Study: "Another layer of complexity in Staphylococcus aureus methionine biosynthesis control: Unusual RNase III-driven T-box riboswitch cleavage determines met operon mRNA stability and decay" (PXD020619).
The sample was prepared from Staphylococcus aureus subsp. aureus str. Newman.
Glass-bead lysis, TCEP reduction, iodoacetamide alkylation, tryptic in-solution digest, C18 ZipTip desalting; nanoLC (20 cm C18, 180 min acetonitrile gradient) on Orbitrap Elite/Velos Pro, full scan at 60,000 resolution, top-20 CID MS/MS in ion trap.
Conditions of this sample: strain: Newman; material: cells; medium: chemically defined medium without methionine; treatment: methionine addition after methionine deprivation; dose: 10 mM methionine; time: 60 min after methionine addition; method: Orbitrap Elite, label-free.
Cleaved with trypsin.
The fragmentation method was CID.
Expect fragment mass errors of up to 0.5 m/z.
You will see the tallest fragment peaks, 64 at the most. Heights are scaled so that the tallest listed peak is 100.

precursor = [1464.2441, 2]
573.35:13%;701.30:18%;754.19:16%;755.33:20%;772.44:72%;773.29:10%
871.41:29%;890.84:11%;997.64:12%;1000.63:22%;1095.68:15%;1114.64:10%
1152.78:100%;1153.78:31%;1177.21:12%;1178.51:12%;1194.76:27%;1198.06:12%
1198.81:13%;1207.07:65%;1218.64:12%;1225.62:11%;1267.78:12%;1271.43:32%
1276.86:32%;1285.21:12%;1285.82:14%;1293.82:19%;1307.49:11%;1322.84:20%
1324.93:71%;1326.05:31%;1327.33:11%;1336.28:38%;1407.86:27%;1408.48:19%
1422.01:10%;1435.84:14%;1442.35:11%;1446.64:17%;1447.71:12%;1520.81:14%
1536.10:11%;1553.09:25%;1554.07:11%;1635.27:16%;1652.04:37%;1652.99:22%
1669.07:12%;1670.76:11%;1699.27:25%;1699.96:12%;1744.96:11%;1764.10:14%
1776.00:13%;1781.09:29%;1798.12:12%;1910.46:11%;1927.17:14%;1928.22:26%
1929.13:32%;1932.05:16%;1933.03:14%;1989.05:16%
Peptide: (cam)-SLEEGQAVEFEVVEGDRGPQAANVVKL (75%)
Fragment matches: 573.35 -> b5, 701.30 -> b6, 755.33 -> b7-NH3, 772.44 -> b7, 773.29 -> b7 iso1, 871.41 -> b8, 1000.63 -> b9, 1152.78 -> y11, 1153.78 -> y11 iso1, 1207.07 -> y23 2+, 1267.78 -> y12, 1271.43 -> y24 2+, 1276.86 -> b11, 1324.93 -> y13, 1326.05 -> y13 iso1, 1435.84 -> y14-H2O, 1553.09 -> y15, 1554.07 -> y15 iso1, 1652.04 -> y16, 1652.99 -> y16 iso1, 1764.10 -> y17-NH3, 1776.00 -> b16, 1781.09 -> y17, 1928.22 -> y18, 1929.13 -> y18 iso1, 1932.05 -> b17, 1933.03 -> b17 iso1, 1989.05 -> b18